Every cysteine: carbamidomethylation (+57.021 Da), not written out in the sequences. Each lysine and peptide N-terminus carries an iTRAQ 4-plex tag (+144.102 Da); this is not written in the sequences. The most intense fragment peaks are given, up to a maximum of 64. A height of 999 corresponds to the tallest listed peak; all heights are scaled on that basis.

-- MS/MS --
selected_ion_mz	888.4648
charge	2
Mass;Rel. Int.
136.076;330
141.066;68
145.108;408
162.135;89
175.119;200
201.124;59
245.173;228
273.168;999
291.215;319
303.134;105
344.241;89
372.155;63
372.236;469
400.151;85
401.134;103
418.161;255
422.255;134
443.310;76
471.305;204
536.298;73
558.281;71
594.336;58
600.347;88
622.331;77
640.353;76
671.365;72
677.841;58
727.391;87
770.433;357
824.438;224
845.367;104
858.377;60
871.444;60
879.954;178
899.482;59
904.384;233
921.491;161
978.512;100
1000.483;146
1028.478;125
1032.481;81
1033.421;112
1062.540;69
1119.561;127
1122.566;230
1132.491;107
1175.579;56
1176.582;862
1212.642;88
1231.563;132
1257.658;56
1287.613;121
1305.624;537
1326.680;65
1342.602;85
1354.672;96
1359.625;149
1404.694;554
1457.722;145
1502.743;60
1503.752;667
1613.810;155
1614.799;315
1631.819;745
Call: QVVEGGYEVLNMK with a sodium ion in place of a proton (+21.982 Da); the site is not settled
How sure: high
Observed mass: 1774.915 Da
Peak assignments: imm. Y 136.076, tag ion 145.108, a1 245.173, b1 273.168, y1 291.215, a2 344.241, b2 372.236, y2 422.255, a3 443.310, b3 471.305, y3 536.298, b4 600.347, prec-NH3²⁺ 879.954, y6 899.482, a8 1000.483, b8 1028.478, y7 1062.540, y8 1119.561, y9 1176.582, y10-H2O 1287.613, y10 1305.624, a11 1326.680, b11 1354.672, y11 1404.694, y12 1503.752

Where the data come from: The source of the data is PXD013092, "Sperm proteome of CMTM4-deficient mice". Derived from Mus musculus. Sample details: material: sperm; itraq mix: Cmtm4 knockout and wild type. Peptides were generated by digestion with trypsin. Instrument used: Q Exactive.